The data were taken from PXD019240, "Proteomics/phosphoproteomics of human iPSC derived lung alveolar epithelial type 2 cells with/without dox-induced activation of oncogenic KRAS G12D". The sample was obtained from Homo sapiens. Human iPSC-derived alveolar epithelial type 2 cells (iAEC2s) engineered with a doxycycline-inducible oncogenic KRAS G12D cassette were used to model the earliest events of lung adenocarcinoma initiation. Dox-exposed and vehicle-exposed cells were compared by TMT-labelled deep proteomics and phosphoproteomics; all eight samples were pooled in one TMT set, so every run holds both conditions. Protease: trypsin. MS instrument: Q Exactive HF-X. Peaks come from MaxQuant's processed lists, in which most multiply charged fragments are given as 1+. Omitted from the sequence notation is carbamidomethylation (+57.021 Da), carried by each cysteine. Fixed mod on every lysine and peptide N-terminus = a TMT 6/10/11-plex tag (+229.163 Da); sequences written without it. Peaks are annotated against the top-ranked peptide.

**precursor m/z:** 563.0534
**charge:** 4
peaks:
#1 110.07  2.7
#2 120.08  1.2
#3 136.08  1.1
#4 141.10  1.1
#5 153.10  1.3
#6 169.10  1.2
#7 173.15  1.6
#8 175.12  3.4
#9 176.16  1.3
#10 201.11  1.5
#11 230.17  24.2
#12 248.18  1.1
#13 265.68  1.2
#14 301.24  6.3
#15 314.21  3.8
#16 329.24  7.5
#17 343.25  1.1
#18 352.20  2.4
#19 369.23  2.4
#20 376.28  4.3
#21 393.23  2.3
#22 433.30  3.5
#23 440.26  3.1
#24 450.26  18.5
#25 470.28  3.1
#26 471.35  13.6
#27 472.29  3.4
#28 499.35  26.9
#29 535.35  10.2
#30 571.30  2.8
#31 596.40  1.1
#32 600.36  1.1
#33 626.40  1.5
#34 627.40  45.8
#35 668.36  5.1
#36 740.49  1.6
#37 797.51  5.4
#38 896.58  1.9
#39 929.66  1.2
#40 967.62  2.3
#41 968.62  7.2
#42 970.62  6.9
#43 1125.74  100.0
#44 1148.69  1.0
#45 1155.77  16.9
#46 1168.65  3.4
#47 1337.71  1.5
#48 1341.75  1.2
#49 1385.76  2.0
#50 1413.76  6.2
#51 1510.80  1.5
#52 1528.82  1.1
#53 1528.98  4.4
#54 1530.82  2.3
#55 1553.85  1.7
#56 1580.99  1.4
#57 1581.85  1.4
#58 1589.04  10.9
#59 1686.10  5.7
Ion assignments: y1 at 175.12, cleaved tag at 230.17, b1 at 343.25, y3-17 at 352.20, y3 at 369.23, y4 at 440.26, y5 at 571.30, y6 at 668.36, b9 at 1168.65, a12 at 1385.76, b12 at 1413.76, b13 at 1510.80, a14 at 1553.85, b14 at 1581.85
First choice: IVAERPGTN(deam)STGPAPMAPPR
Assignment confidence: more likely than not, 80%